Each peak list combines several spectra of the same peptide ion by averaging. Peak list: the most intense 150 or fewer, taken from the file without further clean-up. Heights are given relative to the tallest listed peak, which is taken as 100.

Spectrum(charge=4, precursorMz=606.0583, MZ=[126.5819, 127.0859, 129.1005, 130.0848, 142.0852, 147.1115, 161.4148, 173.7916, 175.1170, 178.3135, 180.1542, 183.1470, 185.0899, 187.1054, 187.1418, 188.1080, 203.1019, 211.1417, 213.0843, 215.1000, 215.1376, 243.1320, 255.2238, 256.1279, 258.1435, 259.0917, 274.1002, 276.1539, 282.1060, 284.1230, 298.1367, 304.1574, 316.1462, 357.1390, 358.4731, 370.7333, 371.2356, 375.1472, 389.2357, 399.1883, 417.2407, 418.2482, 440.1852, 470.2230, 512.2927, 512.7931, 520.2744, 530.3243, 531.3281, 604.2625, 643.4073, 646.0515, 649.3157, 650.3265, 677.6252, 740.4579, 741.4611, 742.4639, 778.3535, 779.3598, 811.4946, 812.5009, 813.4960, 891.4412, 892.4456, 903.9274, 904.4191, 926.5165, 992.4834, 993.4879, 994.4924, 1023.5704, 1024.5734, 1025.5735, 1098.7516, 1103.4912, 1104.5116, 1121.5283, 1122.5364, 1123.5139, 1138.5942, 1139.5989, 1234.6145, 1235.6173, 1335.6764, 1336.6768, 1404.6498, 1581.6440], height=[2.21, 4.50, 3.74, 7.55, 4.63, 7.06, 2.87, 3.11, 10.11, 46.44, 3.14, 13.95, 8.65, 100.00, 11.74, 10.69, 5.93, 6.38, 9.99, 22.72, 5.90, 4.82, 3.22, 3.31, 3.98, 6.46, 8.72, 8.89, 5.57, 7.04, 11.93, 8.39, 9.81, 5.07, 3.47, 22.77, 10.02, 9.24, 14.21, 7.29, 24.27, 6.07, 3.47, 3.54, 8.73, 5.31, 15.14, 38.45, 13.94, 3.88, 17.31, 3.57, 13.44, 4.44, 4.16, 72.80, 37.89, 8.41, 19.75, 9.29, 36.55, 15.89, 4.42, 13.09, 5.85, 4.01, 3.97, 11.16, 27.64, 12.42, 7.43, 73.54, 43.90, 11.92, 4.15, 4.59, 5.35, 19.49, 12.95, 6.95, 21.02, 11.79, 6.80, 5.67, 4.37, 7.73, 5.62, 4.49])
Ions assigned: 992.4834 [y8], 778.3535 [y6], 1121.5283 [y9], 520.2744 [y4], 389.2357 [y3], 649.3157 [y5], 891.4412 [y7], 1122.5364 [y9 isotope], 993.4879 [y8 isotope], 187.1418 [a2], 926.5165 [b8], 779.3598 [y6 isotope], 276.1539 [y2], 130.0848 [y1-NH3], 994.4924 [y8 2nd isotope], 147.1115 [y1], 1234.6145 [y10], 215.1376 [b2], 892.4456 [y7 isotope], 1235.6173 [y10 isotope], 1104.5116 [y9-NH3], 650.3265 [y5 isotope], 258.1435 [y2-H2O], 129.1005 [y1-H2O]
What it could be: {"TLRAQAREC[+57.0215]TLETLEEMLEK": 0.99}
PTMs: carbamidomethylation on C9 | Chemical formula: C100H173N29O36S2 | Theoretical neutral mass: 2420.2039 Da | Cleavages seen: 12 of 19 | Protein match: DNA-binding protein H-NS (hns, P0ACF8) | Protein positions: 13-32 | Taxon: Escherichia coli

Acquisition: This one is from Escherichia coli. Ions fragmented via HCD.